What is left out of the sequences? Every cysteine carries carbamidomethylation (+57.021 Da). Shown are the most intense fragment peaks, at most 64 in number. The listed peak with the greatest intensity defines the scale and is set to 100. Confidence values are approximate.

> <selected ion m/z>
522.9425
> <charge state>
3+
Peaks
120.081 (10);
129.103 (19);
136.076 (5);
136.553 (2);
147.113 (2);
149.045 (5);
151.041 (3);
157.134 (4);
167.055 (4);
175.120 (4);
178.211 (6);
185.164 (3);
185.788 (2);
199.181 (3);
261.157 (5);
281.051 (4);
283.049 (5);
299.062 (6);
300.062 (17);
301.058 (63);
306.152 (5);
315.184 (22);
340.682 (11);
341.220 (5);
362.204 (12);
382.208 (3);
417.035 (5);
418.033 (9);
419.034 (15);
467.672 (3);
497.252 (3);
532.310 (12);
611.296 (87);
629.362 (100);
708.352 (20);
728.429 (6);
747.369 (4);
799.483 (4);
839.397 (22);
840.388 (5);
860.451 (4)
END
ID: VHLM[Oxidation]NPMVPGLTGGK (99%)
Monoisotopic mass: 1565.8058 Da | Mass error: -0.1 ppm | Matched intensity: 60% | Bonds covered: 9 of 14 | Observed mass: 1565.806 Da | Residues whose order the peaks leave open: V1-M4, G10-L11
Fragment annotation: 129.103 (y1-H2O), 147.113 (y1), 261.157 (y3), 306.152 (b5++), 315.184 (y7++), 362.204 (y4), 497.252 (b4), 532.310 (y6), 611.296 (b5), 629.362 (y7), 708.352 (b6), 728.429 (y8), 839.397 (b7)

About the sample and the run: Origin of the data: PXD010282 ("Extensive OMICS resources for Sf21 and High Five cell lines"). Species in the dataset: Spodoptera frugiperda and Trichoplusia ni. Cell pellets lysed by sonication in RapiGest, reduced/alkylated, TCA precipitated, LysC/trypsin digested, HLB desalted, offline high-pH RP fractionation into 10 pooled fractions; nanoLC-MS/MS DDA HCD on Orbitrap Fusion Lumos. Experimental condition: strain: High Five; material: cells; extract: tryptic peptides, high pH reversed-phase prefractionated; method: MaxQuant Andromeda peak list, HCD FTMS. Digested with trypsin. Fragment m/z values are singly charged equivalents where a charge could be assigned, and as recorded otherwise.